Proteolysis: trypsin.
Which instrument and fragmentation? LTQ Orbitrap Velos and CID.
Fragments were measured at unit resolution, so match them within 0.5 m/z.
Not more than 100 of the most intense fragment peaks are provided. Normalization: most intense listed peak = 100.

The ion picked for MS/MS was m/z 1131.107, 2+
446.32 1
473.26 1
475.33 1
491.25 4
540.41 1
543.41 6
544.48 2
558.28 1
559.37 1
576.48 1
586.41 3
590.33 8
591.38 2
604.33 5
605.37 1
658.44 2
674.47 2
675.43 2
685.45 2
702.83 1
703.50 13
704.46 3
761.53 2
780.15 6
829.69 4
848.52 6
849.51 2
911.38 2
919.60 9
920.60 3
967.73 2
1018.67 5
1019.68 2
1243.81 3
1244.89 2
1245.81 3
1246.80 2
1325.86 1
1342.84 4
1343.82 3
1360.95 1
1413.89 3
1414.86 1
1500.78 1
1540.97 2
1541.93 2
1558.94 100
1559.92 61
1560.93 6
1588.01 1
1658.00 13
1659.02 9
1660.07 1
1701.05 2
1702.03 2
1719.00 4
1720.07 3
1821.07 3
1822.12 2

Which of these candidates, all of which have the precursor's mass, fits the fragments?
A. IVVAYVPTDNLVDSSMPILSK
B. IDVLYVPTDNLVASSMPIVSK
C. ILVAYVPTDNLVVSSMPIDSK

B; IDVLYVPTDNLVASSMPIVSK. Number of matched b and y ions: 0 for A, 24 for B and 3 for C.

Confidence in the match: 0.99
Peak identities: {"y5": 543.41, "y5 M+1": 544.48, "b5-H2O": 586.41, "b5": 604.33, "b5 M+1": 605.37, "y6": 674.47, "a6": 675.43, "b6": 703.50, "b6 M+1": 704.46, "y7": 761.53, "y15^2": 780.15, "y16^2": 829.69, "y8": 848.52, "y8 M+1": 849.51, "y17^2": 911.38, "y9": 919.60, "y9 M+1": 920.60, "y10": 1018.67, "y10 M+1": 1019.68, "b11": 1243.81, "b11 M+1": 1244.89, "y12": 1245.81, "y12 M+1": 1246.80, "b12-NH3": 1325.86, "b13": 1413.89, "b13 M+1": 1414.86, "y15-H2O": 1540.97, "y15": 1558.94, "y15 M+1": 1559.92, "y16": 1658.00, "y16 M+1": 1659.02, "b16-H2O": 1701.05, "b16": 1719.00, "b16 M+1": 1720.07, "y17": 1821.07, "y17 M+1": 1822.12}